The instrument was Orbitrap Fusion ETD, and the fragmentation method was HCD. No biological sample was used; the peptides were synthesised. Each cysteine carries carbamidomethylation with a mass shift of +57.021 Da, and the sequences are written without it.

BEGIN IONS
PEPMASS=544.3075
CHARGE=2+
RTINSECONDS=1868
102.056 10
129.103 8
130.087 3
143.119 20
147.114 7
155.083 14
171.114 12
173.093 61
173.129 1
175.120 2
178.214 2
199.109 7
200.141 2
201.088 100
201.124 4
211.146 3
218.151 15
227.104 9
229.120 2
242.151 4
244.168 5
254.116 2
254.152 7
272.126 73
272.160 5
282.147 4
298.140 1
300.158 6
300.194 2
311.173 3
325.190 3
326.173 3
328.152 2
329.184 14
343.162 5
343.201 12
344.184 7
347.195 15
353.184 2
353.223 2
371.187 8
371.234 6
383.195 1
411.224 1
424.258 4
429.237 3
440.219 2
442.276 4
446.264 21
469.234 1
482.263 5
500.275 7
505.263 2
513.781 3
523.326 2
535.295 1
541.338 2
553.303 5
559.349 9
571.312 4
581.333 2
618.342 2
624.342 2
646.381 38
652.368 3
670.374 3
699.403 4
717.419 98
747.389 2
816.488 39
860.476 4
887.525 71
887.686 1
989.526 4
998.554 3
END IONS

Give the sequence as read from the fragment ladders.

Neutral mass 1086.600 Da (precursor m/z 544.3075, 2+).

From the C-terminus, the y series, with water plus one proton (19.018) as its origin:
y1 147.114: +128.096 = K
y2 218.151: +71.037 = A
y3 347.195: +129.044 = E
y4 446.264: +99.069 = V
y5 559.349: +113.085 = L/I
y6 646.381: +87.032 = S
y7 717.419: +71.038 = A
y8 816.488: +99.069 = V
y9 887.525: +71.037 = A
From the last y ion up to MH+: 200.08 = perhaps A + E (order unknown)

Reading the b ions from the N-terminus, with a proton (1.007) as the start:
b2 201.088: +200.081 = perhaps A + E (order unknown)
b3 272.126: +71.038 = A

Reading, N- to C-terminus: {200.081}AVASLVEAK (unresolved stretches are given as masses). Leu and Ile weigh the same, so both are written L.

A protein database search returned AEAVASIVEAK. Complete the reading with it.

200.081 Da is AE, whose residues add up to 200.080.
Whole peptide: calculated 1086.592 Da, measured 1086.600.

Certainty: confident
Fragment ions: 147.114 (y1) | 218.151 (y2) | 347.195 (y3) | 446.264 (y4) | 559.349 (y5) | 646.381 (y6) | 717.419 (y7) | 816.488 (y8) | 887.525 (y9) | 201.088 (b2) | 272.126 (b3) | 129.103 (y1-H2O) | 130.087 (y1-NH3) | 200.141 (y2-H2O) | 201.124 (y2-NH3) | 329.184 (y3-H2O) | 429.237 (y4-NH3) | 541.338 (y5-H2O) | 699.403 (y7-H2O) | 998.554 (y10-H2O) | 500.275 (y10-NH3^2) | 254.116 (b3-H2O) | 353.184 (b4-H2O) | 624.342 (b7-H2O) | 173.093 (a2) | 143.119 (internal AV-CO) | 171.114 (internal AV) | 229.120 (internal VE) | 242.151 (internal AVA) | 254.152 (internal ASI-H2O) | 272.160 (internal ASI) | 282.147 (internal EAV-H2O) | 300.158 (internal EAV) | 300.194 (internal SIV) | 371.234 (internal VASI) | 102.056 (immonium E)